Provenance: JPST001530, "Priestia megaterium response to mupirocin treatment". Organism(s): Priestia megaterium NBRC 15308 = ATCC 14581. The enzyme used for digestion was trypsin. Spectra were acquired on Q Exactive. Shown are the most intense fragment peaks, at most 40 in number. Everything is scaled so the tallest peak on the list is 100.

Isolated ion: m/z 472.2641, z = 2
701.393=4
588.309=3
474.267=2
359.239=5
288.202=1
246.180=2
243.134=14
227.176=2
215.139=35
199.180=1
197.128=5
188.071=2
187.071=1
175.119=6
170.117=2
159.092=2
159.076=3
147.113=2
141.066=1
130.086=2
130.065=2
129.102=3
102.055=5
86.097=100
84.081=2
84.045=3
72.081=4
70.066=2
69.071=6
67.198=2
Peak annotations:
175.119,y(1)
288.202,y(2)
359.239,y(3)
474.267,y(4)
588.309,y(5)
701.393,y(6)
243.134,b(2)
215.139,a(2)
159.076,internal DA-CO
187.071,internal DA
84.045,Imm-E-H2O
86.097,Imm-L/I
102.055,Imm-E
Putative IDs:
1. IELNDAIR, 99%
Mods: none
Elemental formula: C40H70N12O14
Error: +0.2 ppm
Matched intensity: 81%
Precursor neutral mass: 942.514 Da